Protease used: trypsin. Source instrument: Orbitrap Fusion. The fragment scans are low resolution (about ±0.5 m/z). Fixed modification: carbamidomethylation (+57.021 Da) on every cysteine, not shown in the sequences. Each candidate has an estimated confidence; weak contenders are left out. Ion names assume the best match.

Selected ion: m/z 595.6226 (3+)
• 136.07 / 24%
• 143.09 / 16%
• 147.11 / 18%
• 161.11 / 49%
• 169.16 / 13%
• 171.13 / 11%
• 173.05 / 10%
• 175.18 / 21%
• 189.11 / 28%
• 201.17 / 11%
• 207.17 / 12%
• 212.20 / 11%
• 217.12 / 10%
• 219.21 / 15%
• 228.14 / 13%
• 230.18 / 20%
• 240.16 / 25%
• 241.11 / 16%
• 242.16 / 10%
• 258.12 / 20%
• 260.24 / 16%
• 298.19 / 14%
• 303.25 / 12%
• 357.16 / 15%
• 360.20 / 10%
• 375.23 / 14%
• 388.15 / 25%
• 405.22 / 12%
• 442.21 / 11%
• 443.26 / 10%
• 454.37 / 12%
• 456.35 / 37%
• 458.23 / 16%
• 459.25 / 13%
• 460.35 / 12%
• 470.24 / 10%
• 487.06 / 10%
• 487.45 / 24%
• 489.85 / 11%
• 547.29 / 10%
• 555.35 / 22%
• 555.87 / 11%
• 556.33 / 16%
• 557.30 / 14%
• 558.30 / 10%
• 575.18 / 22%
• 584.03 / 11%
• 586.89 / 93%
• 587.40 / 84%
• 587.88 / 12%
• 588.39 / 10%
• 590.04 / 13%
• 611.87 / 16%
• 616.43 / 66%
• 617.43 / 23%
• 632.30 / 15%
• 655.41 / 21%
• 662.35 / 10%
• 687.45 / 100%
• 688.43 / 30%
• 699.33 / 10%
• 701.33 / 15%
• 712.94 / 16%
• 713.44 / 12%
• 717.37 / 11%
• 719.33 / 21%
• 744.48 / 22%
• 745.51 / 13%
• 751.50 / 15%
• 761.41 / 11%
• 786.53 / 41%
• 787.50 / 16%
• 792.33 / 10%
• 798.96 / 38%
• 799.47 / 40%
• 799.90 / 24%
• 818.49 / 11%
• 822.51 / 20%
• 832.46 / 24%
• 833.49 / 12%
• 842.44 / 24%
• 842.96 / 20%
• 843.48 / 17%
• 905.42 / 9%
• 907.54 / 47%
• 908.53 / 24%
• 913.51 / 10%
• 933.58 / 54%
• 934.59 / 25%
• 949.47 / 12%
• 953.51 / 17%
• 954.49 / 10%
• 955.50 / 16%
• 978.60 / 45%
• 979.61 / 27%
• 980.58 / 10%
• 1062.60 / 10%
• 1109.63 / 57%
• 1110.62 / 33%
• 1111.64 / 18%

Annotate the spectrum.
136.07 [Imm-Y]; 161.11 [a2]; 171.13 [b2-H2O]; 175.18 [y1]; 189.11 [b2]; 228.14 [b3-H2O]; 303.25 [y2]; 458.23 [b5-H2O]; 487.45 [y4]; 489.85 [y8²⁺]; 555.35 [y9²⁺]; 611.87 [y10²⁺]; 616.43 [y5]; 617.43 [y5 iso1]; 655.41 [y11²⁺]; 712.94 [y12²⁺]; 744.48 [y6]; 745.51 [y6 iso1]; 798.96 [y14²⁺]; 842.44 [y15²⁺]; 907.54 [y7]; 908.53 [y7 iso1]; 978.60 [y8]; 979.61 [y8 iso1]; 1109.63 [y9]; 1110.62 [y9 iso1]

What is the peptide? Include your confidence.
TSGDDSIMAYQEAIKR
Confidence: 99%

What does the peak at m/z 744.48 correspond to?
The ion at m/z 744.48 is y6, corresponding to the last 6 residues (QEAIKR), charge 1+.

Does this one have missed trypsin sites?
1, on the C-terminal side of K15.

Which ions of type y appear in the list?
y1, y2, y4, y5, y6, y7, y8, y9, y10, y11, y12, y14 and y15.